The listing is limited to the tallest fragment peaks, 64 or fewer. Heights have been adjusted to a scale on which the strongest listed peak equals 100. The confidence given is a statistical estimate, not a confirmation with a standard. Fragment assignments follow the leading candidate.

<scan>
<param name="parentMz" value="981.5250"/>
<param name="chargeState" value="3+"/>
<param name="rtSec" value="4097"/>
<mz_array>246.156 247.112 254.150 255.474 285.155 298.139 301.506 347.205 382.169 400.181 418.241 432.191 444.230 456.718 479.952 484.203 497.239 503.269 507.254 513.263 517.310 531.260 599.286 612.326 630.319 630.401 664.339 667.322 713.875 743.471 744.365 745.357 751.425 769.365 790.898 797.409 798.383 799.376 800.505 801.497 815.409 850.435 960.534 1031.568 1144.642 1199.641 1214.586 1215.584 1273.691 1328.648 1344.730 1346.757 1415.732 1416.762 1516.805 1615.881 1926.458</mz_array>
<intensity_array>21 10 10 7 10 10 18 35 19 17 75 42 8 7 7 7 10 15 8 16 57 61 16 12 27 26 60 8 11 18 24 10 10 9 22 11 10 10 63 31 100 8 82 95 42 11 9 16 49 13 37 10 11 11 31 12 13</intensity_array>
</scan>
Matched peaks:
* 246.16 = y(2) +AR
* 347.21 = y(3) +T
* 418.24 = y(4) +A
* 517.31 = y(5) +V
* 630.40 = y(6) +L
* 743.47 = y(7) +L
* 800.51 = y(8) +G
* 960.53 = y(9) +C(cam)
* 1031.57 = y(10) +A
* 1144.64 = y(11) +L
* 1273.69 = y(12) +E
* 1344.73 = y(13) +A
* 1516.81 = y(15) +TA
* 1615.88 = y(16) +V
* 285.16 = b(3) +(cam)-AGV
* 432.19 = b(4) +M(ox)
* 531.26 = b(5) +V
* 744.37 = b(7) +VN
* 815.41 = b(8) +A
* 1214.59 = b(12)
* 798.38 = b(8)-NH3
* 247.11 = int. VM(ox)
* 400.18 = int. PTSN
* 444.23 = int. C(cam)GLL
ID: (cam)-AGVM(ox)VVNAPTSNIVTAAELAC(cam)GLLVATAR (prob. 60%)
Precursor neutral mass: 2941.553 Da

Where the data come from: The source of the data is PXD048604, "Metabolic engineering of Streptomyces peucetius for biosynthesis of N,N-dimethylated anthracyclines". Organism: Streptomyces peucetius subsp. caesius. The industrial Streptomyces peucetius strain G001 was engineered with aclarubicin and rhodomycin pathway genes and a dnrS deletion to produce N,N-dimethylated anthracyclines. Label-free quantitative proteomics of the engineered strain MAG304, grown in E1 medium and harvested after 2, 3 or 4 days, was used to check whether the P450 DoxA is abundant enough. The protein sample was treated with trypsin for digestion. Instrument and fragmentation method: Q Exactive HF, HCD.